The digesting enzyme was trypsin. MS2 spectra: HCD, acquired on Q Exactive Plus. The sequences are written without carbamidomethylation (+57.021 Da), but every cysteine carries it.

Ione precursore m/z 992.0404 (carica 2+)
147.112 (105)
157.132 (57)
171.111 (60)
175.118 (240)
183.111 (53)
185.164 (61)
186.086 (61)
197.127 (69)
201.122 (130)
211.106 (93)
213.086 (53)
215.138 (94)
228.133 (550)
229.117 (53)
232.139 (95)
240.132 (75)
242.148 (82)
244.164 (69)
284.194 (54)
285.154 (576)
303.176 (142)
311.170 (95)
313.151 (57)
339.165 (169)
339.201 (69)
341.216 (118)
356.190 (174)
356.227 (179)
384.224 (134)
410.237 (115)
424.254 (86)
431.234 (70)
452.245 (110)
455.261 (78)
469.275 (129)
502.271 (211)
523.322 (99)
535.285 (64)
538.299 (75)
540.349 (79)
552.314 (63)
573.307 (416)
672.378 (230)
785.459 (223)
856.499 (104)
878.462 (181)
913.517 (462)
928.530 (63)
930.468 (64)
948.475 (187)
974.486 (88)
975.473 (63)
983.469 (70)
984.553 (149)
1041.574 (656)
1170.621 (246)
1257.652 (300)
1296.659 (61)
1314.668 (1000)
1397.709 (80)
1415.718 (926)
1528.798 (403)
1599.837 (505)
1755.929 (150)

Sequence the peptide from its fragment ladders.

For the precursor at m/z 992.0404 in charge state 2+, the neutral mass is 1982.066 Da.

y series read C-terminus first; origin at water plus a proton (19.018):
y1 175.118: +156.100 = R
y2 232.139: +57.021 = G
y3 303.176: +71.037 = A
y4 431.234: +128.058 = Q
y5 502.271: +71.037 = A
y6 573.307: +71.036 = A
y7 672.378: +99.071 = V
y8 785.459: +113.081 = L/I
y9 856.499: +71.040 = A
y10 913.517: +57.018 = G
y11 984.553: +71.036 = A
y12 1041.574: +57.021 = G
y13 1170.621: +129.047 = E
y14 1257.652: +87.031 = S
y15 1314.668: +57.016 = G
y16 1415.718: +101.050 = T
y17 1528.798: +113.080 = L/I
y18 1599.837: +71.039 = A
y 1755.929: +156.092 = a gap that could be R, or G + V
Taking the last y ion from MH+ leaves 227.14 = a gap that could be A + R, or K + V, or L/I + N, or Q + V

b ions: N-terminus first, starting mass one proton (1.007):
b2 228.133: +227.126 = a gap that could be A + R, or L/I + N, or Q + V
b3 285.154: +57.021 = G
b4 384.224: +99.070 = V
b5 455.261: +71.037 = A

The steps fix [gap 227.126]GVALTGSEGAGALVAAQAGR, where a mass stands for residues that they leave open. Mass does not tell L from I, so L stands for either.

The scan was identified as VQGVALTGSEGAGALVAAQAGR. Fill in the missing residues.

Gap 227.126 -> VQ (227.127)
Peptide mass: 1982.055 Da (calculated).

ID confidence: high, 90%
Peak identities:
* 175.12 = y1 +R
* 232.14 = y2 +G
* 303.18 = y3 +A
* 431.23 = y4 +Q
* 502.27 = y5 +A
* 573.31 = y6 +A
* 672.38 = y7 +V
* 785.46 = y8 +L
* 856.50 = y9 +A
* 913.52 = y10 +G
* 984.55 = y11 +A
* 1041.57 = y12 +G
* 1170.62 = y13 +E
* 1257.65 = y14 +S
* 1314.67 = y15 +G
* 1415.72 = y16 +T
* 1528.80 = y17 +L
* 1599.84 = y18 +A
* 1755.93 = y20 +GV
* 878.46 = y20++
* 228.13 = b2 +VQ
* 285.15 = b3 +G
* 384.22 = b4 +V
* 455.26 = b5 +A
* 1296.66 = y15-H2O
* 1397.71 = y16-H2O
* 211.11 = b2-NH3
* 356.23 = a4
* 171.11 = VA internal
* 186.09 = QG internal
* 197.13 = LT-H2O internal
* 215.14 = LT internal
* 242.15 = GAL internal
* 284.19 = VAL internal
* 341.22 = GVAL internal
* 356.19 = QGVA internal